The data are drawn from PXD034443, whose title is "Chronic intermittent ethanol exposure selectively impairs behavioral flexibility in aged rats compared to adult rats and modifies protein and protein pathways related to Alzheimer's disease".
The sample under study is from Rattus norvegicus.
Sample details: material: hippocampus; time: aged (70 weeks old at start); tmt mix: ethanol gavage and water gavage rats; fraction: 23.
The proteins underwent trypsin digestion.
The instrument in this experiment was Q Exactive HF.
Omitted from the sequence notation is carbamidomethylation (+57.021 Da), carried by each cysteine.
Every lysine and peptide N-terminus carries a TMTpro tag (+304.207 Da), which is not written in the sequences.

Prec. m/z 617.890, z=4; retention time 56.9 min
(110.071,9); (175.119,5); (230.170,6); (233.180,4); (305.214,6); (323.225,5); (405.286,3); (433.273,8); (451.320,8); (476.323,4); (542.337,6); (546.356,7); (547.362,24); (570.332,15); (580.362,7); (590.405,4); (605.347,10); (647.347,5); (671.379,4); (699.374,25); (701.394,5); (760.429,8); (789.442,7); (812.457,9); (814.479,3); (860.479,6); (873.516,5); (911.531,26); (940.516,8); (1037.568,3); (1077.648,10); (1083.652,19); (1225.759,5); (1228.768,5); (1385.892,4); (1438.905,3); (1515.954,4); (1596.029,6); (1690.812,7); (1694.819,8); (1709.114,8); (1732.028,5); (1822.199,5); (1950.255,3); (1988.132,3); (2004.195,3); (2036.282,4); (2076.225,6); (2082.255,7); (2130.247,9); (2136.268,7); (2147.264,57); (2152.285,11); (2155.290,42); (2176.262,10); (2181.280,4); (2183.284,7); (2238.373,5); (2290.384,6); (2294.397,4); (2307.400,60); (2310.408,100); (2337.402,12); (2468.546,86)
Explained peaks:
  175.12 y1 +R
  647.35 y6
  760.43 y7 +L
  873.52 y8 +I
  1083.65 y10 +PL
  1515.95 y11 +K
  1732.03 y13 +SE
  1385.89 b4
  1596.03 b6 +PL
  1709.11 b7 +I
  1822.20 b8 +L
  1950.26 b9 +Q
  2468.55 parent
  305.21 cleaved tag
Best match: KSEKPLILQSLGSR (probable)
Calculated monoisotopic mass: 2467.5308 Da
Taxon: Rattus norvegicus
Order not shown by the fragments: S2-E3, P5-L6, S10-S13